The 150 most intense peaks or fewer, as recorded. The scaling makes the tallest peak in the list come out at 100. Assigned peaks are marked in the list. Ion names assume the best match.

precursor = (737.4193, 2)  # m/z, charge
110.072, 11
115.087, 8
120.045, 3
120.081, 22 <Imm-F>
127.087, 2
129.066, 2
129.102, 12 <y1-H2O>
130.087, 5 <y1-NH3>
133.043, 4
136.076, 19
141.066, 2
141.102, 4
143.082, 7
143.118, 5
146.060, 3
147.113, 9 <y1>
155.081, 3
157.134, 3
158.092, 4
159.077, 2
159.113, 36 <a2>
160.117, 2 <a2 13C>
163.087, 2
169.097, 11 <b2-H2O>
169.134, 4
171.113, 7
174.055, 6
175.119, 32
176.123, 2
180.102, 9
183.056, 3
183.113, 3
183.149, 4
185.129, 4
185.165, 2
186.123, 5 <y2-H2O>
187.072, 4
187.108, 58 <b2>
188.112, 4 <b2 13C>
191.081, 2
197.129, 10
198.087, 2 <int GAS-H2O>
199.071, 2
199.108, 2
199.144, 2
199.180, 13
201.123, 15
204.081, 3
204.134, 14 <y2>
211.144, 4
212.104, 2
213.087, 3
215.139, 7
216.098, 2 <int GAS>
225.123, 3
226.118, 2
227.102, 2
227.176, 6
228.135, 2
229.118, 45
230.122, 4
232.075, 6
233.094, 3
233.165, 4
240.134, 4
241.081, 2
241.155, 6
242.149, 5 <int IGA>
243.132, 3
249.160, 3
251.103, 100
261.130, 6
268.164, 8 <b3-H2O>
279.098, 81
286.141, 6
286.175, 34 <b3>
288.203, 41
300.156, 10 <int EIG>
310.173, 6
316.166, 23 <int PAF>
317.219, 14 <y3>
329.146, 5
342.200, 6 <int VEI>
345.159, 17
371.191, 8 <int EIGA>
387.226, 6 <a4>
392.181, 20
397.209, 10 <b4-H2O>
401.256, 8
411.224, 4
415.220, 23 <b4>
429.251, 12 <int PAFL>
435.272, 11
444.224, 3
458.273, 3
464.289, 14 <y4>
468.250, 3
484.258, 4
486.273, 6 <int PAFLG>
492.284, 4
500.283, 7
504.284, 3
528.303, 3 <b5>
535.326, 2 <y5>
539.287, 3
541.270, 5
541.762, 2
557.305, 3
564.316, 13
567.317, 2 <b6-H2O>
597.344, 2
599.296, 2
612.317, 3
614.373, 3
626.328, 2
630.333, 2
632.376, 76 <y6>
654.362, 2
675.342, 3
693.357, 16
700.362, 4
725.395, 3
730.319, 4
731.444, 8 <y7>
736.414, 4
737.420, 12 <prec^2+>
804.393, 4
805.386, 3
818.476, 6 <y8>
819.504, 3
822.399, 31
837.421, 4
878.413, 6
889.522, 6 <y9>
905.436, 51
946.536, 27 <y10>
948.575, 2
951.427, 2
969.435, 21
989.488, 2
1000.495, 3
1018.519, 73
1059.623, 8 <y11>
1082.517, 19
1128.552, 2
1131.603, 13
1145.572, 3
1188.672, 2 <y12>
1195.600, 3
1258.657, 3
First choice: SVVEIGASVPAFLGK - almost certain, 99%
Mods: none | Molecular formula: C68H112N16O20 | Matched intensity: 34% | Backbone bonds with an ion: 13 of 14 | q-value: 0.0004 | Precursor neutral mass: 1472.824 Da

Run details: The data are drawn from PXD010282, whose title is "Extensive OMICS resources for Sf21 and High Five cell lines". Species in the dataset: Spodoptera frugiperda and Trichoplusia ni. Protein cleavage by trypsin. Fragment peaks have been charge-reduced to 1+ wherever their charge could be determined.